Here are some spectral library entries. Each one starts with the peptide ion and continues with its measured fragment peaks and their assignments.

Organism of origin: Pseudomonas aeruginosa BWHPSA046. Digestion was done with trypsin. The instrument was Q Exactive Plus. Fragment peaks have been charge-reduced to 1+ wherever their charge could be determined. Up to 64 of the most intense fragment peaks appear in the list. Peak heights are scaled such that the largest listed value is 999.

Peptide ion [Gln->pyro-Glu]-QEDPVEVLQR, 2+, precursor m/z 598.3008
84.045	29	a1
84.081	12	?
86.097	119	Imm-L/I
88.040	15	Imm-D
101.072	12	Imm-Q
110.072	16	?
116.071	15	?
120.081	42	?
127.087	18	?
129.102	11	?
133.061	13	?
136.075	28	?
169.133	418	int. PV-CO
173.128	10	?
175.119	193	y1
185.092	26	?
195.077	14	?
197.128	119	int. PV
201.124	16	int. VE-CO
213.087	52	a2
229.118	19	int. VE
241.081	77	b2
242.150	20	int. LQ
242.187	11	?
269.125	14	?
272.172	23	?
284.160	58	?
286.150	48	y2-NH3
287.007	11	?
288.008	11	?
303.177	188	y2
312.156	12	int. DPV
326.171	214	int. PVE
356.109	45	b3
357.067	19	?
358.065	74	?
399.235	26	y3-NH3
416.261	545	y3
425.166	31	a4
425.237	32	int. PVEV
435.150	12	b4-H2O
441.198	39	int. EDPV
453.161	316	b4
478.265	10	y8²⁺
498.303	20	y4-NH3
506.224	22	?
515.329	466	y4
524.234	256	a5
534.216	11	b5-H2O
552.229	200	b5
626.358	113	y5-H2O
644.371	999	y5
681.268	61	b6
743.440	208	y6
792.398	14	?
822.480	53	y7-H2O
840.492	531	y7
955.519	14	y8
How sure: confident, 99%

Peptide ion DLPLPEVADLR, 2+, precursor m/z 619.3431
86.097	174	Imm-L/I
101.072	16	?
102.056	13	Imm-E
115.087	11	?
120.081	52	?
127.087	18	?
129.103	17	?
136.076	17	?
159.077	17	?
159.092	30	?
175.119	37	y1
183.149	248	int. LP-CO
199.108	13	int. PE-CO
201.123	152	a2
211.144	141	int. LP
227.104	30	int. PE
228.135	12	?
229.118	44	b2
246.110	16	?
288.203	163	y2
326.171	111	b3
456.761	11	y8²⁺
505.293	15	?
512.237	49	int. PEVAD
573.335	60	y5
702.377	19	y6
799.430	999	y7
873.439	11	?
912.517	39	y8
1009.565	153	y9
1236.584	74	?
How sure: confident, 99%